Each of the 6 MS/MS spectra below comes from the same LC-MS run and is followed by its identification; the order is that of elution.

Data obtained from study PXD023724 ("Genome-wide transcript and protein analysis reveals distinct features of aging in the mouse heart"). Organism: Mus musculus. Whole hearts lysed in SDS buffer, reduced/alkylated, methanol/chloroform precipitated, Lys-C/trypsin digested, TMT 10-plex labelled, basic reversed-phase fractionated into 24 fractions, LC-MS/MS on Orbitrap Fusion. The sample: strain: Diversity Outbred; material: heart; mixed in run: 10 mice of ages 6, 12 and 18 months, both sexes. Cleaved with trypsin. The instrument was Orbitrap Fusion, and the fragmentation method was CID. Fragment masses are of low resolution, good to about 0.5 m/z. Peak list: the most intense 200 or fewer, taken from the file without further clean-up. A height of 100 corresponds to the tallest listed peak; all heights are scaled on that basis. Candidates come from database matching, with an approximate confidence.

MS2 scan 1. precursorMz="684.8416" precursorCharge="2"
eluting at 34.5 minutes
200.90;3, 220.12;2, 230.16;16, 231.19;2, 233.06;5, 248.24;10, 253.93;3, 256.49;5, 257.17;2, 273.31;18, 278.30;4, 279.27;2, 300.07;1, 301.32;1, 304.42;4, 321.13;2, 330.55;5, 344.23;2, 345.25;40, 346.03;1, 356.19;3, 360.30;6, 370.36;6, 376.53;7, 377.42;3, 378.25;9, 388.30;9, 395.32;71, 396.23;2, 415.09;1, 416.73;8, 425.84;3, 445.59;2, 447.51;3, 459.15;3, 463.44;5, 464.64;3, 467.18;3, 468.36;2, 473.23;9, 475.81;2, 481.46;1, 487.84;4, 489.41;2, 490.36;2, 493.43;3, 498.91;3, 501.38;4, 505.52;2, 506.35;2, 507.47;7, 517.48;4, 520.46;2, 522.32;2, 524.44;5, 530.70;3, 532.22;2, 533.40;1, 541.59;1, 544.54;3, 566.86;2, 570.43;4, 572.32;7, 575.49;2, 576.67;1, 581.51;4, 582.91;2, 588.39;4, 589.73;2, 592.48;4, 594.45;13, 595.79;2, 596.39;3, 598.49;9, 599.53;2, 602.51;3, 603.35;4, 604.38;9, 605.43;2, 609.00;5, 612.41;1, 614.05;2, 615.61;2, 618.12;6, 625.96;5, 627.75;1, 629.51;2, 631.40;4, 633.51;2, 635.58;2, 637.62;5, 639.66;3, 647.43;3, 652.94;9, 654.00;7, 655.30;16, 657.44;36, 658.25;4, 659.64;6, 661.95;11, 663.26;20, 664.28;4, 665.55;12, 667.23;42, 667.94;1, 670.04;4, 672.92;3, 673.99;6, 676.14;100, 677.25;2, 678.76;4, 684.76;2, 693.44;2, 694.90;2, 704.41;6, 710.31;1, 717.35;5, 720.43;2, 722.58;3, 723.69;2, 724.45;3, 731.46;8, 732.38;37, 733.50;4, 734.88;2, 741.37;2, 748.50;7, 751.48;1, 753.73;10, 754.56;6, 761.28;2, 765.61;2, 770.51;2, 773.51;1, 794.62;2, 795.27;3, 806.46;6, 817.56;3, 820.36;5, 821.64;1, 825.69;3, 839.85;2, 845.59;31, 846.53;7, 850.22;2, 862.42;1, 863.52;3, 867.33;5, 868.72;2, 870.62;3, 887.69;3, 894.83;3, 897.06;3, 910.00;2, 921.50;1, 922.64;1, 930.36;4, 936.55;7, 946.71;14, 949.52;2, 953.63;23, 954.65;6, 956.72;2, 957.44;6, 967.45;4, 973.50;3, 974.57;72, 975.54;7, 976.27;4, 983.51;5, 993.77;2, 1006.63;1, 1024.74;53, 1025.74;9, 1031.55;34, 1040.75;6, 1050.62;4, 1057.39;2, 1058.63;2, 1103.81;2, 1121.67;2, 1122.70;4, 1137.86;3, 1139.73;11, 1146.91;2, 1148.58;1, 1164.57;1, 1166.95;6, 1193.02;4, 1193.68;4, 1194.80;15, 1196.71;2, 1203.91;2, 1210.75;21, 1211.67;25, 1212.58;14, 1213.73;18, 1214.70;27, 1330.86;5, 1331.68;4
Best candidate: (tmt)-DAGMQLQ(deam)GYR
How sure: near certain
Molecular formula: C55[13C]4H94N15[15N]O19S
Precursor mass error: -1.5 ppm
Bonds covered: 9 of 9
Species: Mus musculus
Neutral mass: 1367.669 Da
Fragment ions:
| m/z | ion |
|---|---|
| 395.32 | y3+ |
| 524.44 | y4+ |
| 953.63 | y8+ |
| 1024.74 | y9+ |
| 345.25 | b1+ |
| 473.23 | b3+ |
| 604.38 | b4+ |
| 732.38 | b5+ |
| 845.59 | b6+ |
| 974.57 | b7+ |
| 1031.55 | b8+ |
| 1194.80 | b9+ |
| 378.25 | y3-NH3+ |
| 388.30 | a2+ |
| 676.14 | p-H2O++ |
| 396.23 | y3+ M+1 |
| 605.43 | b4+ M+1 |
| 733.50 | b5+ M+1 |
| 846.53 | b6+ M+1 |
| 954.65 | y8+ M+1 |
| 975.54 | b7+ M+1 |
| 1025.74 | y9+ M+1 |

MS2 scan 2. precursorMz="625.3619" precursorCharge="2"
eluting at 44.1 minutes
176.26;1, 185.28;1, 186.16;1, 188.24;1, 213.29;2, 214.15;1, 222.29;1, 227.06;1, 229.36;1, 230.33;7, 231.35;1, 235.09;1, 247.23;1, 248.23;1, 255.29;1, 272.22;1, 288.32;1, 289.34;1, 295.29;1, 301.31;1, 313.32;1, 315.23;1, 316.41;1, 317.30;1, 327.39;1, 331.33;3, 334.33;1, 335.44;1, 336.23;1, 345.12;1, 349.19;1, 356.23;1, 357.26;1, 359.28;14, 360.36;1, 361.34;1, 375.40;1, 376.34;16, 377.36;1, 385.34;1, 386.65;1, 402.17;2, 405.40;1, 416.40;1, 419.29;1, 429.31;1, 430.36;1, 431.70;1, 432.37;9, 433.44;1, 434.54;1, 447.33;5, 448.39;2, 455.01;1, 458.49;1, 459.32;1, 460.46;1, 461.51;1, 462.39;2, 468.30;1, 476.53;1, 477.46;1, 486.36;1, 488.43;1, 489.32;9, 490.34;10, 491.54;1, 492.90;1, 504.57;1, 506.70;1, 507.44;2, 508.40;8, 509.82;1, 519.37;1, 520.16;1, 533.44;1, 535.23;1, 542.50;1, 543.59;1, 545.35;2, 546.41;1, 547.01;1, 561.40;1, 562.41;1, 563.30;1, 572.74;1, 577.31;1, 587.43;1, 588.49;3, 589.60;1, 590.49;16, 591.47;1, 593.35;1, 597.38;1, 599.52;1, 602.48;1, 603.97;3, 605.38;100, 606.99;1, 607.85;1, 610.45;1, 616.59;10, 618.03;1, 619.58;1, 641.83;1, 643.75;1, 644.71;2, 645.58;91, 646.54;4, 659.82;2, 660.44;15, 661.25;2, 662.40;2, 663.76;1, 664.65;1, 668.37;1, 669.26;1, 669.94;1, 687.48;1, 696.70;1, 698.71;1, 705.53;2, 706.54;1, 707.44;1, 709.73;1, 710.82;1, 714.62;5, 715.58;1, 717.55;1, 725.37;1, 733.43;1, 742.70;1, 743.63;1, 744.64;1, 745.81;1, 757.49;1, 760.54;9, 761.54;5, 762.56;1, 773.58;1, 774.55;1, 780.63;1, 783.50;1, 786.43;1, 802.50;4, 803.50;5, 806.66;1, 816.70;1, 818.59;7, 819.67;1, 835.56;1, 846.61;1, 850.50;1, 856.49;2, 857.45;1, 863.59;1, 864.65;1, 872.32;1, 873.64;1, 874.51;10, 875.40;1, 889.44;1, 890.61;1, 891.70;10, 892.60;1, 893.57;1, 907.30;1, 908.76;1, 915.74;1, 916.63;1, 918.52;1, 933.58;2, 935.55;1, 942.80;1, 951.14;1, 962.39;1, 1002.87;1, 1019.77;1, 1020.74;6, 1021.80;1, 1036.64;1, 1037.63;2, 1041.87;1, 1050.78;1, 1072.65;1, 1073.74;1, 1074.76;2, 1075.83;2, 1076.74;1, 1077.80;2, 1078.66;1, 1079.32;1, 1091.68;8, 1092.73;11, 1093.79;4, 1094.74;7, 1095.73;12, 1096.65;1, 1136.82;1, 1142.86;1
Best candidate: (tmt)-EMN(deam)GVLK(tmt)
How sure: very likely
Molecular formula: C49[13C]8H98N10[15N]2O16S
Precursor mass error: -4.9 ppm
Bonds covered: 6 of 6
Species: Mus musculus
Neutral mass: 1248.709 Da
Fragment ions:
| m/z | ion |
|---|---|
| 376.34 | y1+ |
| 489.32 | y2+ |
| 588.49 | y3+ |
| 645.58 | y4+ |
| 760.54 | y5+ |
| 891.70 | y6+ |
| 359.28 | b1+ |
| 490.34 | b2+ |
| 605.38 | b3+ |
| 662.40 | b4+ |
| 874.51 | b6+ |
| 331.33 | a1+ |
| 616.59 | p-H2O++ |
| 360.36 | b1+ M+1 |
| 377.36 | y1+ M+1 |
| 491.54 | b2+ M+1 |
| 589.60 | y3+ M+1 |
| 646.54 | y4+ M+1 |
| 875.40 | b6+ M+1 |
| 892.60 | y6+ M+1 |

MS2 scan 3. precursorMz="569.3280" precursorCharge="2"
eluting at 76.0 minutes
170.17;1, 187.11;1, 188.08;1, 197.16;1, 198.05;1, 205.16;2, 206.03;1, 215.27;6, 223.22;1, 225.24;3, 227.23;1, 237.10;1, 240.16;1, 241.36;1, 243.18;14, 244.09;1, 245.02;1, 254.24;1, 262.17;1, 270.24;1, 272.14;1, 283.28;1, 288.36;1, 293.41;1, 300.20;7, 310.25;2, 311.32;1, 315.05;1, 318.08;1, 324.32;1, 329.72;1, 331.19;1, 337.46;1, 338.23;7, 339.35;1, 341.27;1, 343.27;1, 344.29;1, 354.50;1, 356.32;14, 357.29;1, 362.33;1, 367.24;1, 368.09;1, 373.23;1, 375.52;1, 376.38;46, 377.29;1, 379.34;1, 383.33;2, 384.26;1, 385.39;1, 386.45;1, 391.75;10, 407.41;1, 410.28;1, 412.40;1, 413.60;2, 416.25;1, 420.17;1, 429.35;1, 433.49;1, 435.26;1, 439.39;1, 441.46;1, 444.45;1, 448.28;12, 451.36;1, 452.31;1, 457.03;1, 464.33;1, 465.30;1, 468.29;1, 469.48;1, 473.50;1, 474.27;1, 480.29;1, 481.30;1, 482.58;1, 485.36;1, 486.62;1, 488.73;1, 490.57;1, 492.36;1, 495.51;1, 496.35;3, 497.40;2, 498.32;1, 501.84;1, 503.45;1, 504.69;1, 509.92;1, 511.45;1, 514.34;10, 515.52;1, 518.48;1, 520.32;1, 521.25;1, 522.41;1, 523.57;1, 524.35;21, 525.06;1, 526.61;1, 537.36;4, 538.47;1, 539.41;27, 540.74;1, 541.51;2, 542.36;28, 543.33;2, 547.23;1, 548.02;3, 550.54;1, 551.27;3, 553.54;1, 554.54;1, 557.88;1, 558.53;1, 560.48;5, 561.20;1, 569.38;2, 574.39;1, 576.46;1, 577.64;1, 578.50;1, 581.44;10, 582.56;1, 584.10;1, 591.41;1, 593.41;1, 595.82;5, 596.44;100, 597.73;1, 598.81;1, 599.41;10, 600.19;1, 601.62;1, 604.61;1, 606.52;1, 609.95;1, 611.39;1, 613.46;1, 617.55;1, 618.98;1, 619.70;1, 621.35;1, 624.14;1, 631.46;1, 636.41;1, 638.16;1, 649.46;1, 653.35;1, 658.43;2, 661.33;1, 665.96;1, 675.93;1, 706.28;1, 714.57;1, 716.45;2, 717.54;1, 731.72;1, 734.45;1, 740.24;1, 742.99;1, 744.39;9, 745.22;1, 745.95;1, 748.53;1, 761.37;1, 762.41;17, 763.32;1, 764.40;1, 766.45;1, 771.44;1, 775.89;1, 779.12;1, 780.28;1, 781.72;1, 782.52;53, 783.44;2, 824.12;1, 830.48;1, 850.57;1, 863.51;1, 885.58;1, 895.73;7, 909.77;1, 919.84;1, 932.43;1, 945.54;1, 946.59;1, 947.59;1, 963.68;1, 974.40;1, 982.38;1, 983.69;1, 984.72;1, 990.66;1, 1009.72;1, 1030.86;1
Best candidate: ELLWGYK(tmt)
How sure: near certain
Molecular formula: C53[13C]4H85N10[15N]O13
Precursor mass error: -1.6 ppm
Bonds covered: 5 of 6
Neutral mass: 1136.641 Da
Fragment ions:
| m/z | ion |
|---|---|
| 376.38 | y1+ |
| 539.41 | y2+ |
| 596.44 | y3+ |
| 782.52 | y4+ |
| 391.75 | y4++ |
| 895.73 | y5+ |
| 448.28 | y5++ |
| 243.18 | b2+ |
| 356.32 | b3+ |
| 542.36 | b4+ |
| 599.41 | b5+ |
| 762.41 | b6+ |
| 225.24 | b2-H2O+ |
| 338.23 | b3-H2O+ |
| 524.35 | b4-H2O+ |
| 581.44 | b5-H2O+ |
| 744.39 | b6-H2O+ |
| 215.27 | a2+ |
| 514.34 | a4+ |
| 560.48 | p-H2O++ |
| 357.29 | b3+ M+1 |
| 377.29 | y1+ M+1 |
| 543.33 | b4+ M+1 |
| 582.56 | b5-H2O+ M+1 |
| 745.22 | b6-H2O+ M+1 |
| 763.32 | b6+ M+1 |
| 783.44 | y4+ M+1 |

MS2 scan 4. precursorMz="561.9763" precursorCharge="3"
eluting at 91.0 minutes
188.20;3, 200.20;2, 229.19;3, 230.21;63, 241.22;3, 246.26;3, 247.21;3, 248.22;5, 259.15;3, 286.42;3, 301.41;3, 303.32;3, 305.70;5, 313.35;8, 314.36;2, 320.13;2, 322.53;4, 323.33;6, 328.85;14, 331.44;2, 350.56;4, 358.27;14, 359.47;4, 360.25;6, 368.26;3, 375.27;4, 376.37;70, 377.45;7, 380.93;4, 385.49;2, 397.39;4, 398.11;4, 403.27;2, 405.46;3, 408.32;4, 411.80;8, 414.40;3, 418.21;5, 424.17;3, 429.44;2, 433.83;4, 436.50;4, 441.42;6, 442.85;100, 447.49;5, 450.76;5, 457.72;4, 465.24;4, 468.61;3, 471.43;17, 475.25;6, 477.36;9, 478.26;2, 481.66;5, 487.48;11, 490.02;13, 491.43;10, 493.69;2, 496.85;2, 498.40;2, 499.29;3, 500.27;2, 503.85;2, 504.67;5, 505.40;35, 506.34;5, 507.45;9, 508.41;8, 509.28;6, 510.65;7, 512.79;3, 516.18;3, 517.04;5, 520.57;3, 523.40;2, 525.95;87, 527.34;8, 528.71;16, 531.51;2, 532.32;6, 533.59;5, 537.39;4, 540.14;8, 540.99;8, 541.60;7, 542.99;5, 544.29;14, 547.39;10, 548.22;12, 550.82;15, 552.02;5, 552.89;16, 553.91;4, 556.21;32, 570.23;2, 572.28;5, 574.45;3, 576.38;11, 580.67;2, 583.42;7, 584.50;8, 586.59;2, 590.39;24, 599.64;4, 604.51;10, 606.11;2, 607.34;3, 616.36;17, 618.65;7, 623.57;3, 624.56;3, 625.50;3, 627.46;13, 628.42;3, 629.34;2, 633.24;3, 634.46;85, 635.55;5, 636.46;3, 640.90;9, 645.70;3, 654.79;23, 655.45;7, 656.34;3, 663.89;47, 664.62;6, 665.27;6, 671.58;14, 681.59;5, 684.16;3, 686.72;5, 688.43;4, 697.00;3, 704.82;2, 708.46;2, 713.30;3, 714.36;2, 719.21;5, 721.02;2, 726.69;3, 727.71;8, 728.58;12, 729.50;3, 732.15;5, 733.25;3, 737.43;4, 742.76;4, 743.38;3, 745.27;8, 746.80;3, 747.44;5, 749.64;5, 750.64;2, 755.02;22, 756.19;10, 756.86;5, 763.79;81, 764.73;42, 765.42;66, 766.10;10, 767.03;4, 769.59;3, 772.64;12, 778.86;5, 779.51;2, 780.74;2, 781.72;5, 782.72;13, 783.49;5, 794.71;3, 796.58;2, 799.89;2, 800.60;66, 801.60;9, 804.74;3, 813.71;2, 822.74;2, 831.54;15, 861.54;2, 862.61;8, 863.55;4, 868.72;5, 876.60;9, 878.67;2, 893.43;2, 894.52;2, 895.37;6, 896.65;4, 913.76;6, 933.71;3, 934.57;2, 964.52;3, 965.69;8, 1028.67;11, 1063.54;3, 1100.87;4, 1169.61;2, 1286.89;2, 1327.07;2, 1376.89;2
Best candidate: (tmt)-QLLSELDEEK(tmt) plus a sodium ion in place of a proton (+21.982 Da), site not determined
How sure: very likely
Species: Mus musculus
Neutral mass: 1682.907 Da
Fragment ions:
| m/z | ion |
|---|---|
| 376.37 | y1+ |
| 505.40 | y2+ |
| 634.46 | y3+ |
| 442.85 | y5++ |
| 507.45 | y6++ |
| 550.82 | y7++ |
| 663.89 | y9++ |
| 358.27 | b1+ |
| 471.43 | b2+ |
| 584.50 | b3+ |
| 671.58 | b4+ |
| 800.60 | b5+ |
| 525.95 | b7++ |
| 590.39 | b8++ |
| 487.48 | y2-H2O+ |
| 616.36 | y3-H2O+ |
| 654.79 | b9++ or y9-H2O++ |
| 556.21 | p-H2O+++ |
| 359.47 | b1+ M+1 |
| 377.45 | y1+ M+1 |
| 506.34 | y2+ M+1 |
| 635.55 | y3+ M+1 |
| 801.60 | b5+ M+1 |

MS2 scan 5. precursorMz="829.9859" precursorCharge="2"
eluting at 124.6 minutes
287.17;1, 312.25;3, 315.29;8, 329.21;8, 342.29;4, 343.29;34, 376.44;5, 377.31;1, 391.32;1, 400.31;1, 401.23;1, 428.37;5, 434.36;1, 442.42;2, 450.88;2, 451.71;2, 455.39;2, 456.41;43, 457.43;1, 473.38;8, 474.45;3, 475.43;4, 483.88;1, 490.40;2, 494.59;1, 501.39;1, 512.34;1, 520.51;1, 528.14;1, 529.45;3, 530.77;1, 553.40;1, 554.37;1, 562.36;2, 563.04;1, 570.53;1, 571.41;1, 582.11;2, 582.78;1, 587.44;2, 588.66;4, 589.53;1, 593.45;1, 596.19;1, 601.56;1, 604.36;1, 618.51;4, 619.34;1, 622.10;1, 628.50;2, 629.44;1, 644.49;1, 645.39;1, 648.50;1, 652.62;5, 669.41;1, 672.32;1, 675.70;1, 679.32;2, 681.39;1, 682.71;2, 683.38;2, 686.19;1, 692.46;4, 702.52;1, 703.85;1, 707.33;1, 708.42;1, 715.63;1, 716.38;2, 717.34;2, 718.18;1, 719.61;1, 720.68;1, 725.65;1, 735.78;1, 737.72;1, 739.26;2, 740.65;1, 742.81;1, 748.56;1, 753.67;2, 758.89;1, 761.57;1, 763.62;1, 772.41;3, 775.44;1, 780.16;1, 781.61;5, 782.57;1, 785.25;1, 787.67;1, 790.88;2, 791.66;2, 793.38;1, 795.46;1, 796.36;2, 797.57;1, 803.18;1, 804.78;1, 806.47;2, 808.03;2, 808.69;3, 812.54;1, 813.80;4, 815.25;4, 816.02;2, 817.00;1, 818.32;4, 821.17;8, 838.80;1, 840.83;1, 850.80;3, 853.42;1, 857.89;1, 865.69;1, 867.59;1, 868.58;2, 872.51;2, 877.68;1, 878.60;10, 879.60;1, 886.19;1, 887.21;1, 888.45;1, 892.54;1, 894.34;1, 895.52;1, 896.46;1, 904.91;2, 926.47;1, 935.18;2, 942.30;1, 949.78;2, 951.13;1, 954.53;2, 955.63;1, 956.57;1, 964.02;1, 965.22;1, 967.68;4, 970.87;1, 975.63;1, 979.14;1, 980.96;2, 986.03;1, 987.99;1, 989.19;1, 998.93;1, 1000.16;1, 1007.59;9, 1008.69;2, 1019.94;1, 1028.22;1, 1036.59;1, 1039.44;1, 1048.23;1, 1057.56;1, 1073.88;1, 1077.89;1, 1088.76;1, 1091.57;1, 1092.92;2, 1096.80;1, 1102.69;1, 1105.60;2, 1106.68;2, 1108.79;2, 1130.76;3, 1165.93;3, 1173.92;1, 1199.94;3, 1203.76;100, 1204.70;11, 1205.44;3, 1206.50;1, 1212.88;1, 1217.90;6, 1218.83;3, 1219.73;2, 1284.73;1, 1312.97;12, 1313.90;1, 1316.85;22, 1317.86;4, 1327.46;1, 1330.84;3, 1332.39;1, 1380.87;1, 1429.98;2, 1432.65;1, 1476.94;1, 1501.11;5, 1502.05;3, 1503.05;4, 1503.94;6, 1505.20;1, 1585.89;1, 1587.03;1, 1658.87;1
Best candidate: (tmt)-LLPVESVYSIPGR
How sure: near certain
Molecular formula: C74[13C]4H128N17[15N]O21
Precursor mass error: -2.0 ppm
Bonds covered: 8 of 12
Species: Mus musculus
Neutral mass: 1657.957 Da
Peptide ends: one end was not made by the enzyme
Fragment ions:
| m/z | ion |
|---|---|
| 329.21 | y3+ |
| 442.42 | y4+ |
| 529.45 | y5+ |
| 692.46 | y6+ |
| 878.60 | y8+ |
| 1007.59 | y9+ |
| 1203.76 | y11+ |
| 1316.85 | y12+ |
| 343.29 | b1+ |
| 456.41 | b2+ |
| 652.62 | b4+ |
| 781.61 | b5+ |
| 967.68 | b7+ |
| 1130.76 | b8+ |
| 1217.90 | b9+ |
| 1330.84 | b10+ |
| 312.25 | y3-NH3+ |
| 1312.97 | b10-H2O+ |
| 315.29 | a1+ |
| 428.37 | a2+ |
| 753.67 | a5+ |
| 821.17 | p-H2O++ |
| 457.43 | b2+ M+1 |
| 782.57 | b5+ M+1 |
| 879.60 | y8+ M+1 |
| 1008.69 | y9+ M+1 |
| 1204.70 | y11+ M+1 |
| 1218.83 | b9+ M+1 |
| 1313.90 | b10-H2O+ M+1 |
| 1317.86 | y12+ M+1 |

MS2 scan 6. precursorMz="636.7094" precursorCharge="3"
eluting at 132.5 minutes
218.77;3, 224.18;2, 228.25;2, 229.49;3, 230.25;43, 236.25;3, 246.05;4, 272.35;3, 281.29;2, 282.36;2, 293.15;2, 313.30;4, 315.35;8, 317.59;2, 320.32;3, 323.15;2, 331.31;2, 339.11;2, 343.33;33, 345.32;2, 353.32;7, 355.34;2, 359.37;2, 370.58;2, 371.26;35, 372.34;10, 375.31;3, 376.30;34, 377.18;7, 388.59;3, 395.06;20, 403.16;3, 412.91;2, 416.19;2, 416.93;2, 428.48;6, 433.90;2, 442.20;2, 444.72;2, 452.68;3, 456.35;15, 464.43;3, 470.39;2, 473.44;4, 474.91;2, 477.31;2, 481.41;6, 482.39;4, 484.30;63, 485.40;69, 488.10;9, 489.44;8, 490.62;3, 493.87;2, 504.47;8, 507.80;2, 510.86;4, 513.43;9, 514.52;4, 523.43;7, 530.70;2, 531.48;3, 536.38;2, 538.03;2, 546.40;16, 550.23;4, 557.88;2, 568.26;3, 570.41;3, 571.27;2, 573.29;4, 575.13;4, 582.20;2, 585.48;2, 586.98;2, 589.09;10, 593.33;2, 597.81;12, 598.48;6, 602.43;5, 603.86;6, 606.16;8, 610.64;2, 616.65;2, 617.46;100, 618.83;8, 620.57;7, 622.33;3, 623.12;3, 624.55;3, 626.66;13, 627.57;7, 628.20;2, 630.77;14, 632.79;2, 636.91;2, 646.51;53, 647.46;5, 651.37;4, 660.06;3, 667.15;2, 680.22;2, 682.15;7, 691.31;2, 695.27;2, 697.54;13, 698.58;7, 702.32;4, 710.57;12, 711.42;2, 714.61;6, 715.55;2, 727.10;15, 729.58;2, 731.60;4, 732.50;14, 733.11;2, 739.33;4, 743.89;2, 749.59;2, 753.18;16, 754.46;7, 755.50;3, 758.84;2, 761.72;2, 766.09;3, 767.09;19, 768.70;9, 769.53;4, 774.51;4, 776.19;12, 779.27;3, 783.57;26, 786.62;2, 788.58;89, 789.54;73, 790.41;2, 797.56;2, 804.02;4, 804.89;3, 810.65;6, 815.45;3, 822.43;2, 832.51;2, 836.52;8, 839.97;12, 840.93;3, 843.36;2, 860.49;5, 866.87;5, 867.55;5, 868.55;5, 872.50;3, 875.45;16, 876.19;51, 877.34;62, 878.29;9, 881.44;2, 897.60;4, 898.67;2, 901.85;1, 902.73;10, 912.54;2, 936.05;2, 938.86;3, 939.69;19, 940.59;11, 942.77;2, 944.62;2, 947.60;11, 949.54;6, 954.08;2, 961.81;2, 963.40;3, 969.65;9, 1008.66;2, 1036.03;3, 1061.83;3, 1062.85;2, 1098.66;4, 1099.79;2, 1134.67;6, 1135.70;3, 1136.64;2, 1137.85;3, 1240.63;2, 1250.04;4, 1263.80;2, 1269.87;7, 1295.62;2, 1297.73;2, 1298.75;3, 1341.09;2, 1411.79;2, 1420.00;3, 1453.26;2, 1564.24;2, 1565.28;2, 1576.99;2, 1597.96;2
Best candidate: (tmt)-ILGLAIESQDAGIK(tmt) with a sodium ion in place of a proton (+21.982 Da); the site is not settled
How sure: very likely
Species: Mus musculus
Neutral mass: 1907.106 Da
Fragment ions:
| m/z | ion |
|---|---|
| 376.30 | y1+ |
| 489.44 | y2+ |
| 546.40 | y3+ |
| 617.46 | y4+ |
| 732.50 | y5+ |
| 860.49 | y6+ |
| 947.60 | y7+ |
| 1098.66 | y8+ |
| 606.16 | y9++ |
| 727.10 | y12++ |
| 783.57 | y13++ |
| 343.33 | b1+ |
| 456.35 | b2+ |
| 513.43 | b3+ |
| 697.54 | b5+ |
| 810.65 | b6+ |
| 589.09 | b9++ |
| 646.51 | b10++ |
| 710.57 | b12++ |
| 767.09 | b13++ |
| 485.40 | a3+ |
| 597.81 | y9-NH3++ or y9-H2O++ |
| 630.77 | p-H2O+++ |
| 377.18 | y1+ M+1 |
| 490.62 | y2+ M+1 |
| 514.52 | b3+ M+1 |
| 1099.79 | y8+ M+1 |